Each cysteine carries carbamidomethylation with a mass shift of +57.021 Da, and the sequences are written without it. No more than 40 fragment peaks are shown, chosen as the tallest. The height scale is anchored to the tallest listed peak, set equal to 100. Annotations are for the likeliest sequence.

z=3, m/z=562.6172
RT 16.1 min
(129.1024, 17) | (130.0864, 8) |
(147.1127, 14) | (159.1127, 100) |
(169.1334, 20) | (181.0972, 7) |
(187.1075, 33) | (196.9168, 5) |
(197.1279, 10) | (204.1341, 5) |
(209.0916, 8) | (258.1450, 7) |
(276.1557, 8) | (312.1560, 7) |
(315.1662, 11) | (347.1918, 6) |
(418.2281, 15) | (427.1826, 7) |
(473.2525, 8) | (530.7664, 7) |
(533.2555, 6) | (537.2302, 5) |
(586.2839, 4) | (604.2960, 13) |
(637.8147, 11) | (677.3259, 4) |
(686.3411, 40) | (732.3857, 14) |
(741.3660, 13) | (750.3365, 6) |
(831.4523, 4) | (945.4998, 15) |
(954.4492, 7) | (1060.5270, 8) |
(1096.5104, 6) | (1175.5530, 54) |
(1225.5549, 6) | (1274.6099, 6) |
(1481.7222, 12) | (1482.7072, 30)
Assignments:
- y1, 147.11
- y2, 276.16
- y3, 347.19
- y4, 418.23
- y5, 533.26
- y6, 604.30
- y7, 732.39
- y8, 831.45
- y10, 945.50
- y10++, 473.25
- y11, 1060.53
- y11++, 530.77
- y12, 1175.55
- y13, 1274.61
- y13++, 637.81
- y14++, 686.34
- b2, 187.11
- b3, 315.17
- b10, 954.45
- y1-H2O, 129.10
- y1-NH3, 130.09
- y2-H2O, 258.15
- y6-H2O, 586.28
- y15-H2O, 1481.72
- y15-NH3, 1482.71
- y15-H2O++, 741.37
- a2, 159.11
- PV-CO internal, 169.13
- PV internal, 197.13
- PVD internal, 312.16
- PVDD internal, 427.18
Interpretation: SVQPVDDGGVKADAAEK - 99%
Modifications: none
Molecular formula: C70H116N20O28
Monoisotopic mass: 1684.8268 Da
Precursor error: +1.8 ppm
Protein: Uncharacterized protein (SMACR_03066, A0A8S8ZR26)
Taxon: Sordaria macrospora
Neutral mass: 1684.830 Da
Residues whose order the peaks leave open: S1-V2

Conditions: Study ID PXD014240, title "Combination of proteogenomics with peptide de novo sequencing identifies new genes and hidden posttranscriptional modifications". Biological source: Sordaria macrospora. The sample: strain: R19027 (wild type); genotype: wild type; genome: PRJNA391581; material: mycelium; time: 7 days; medium: BMM liquid medium; method: trypsin digestion, pH 8. Protein digestion was performed with trypsin.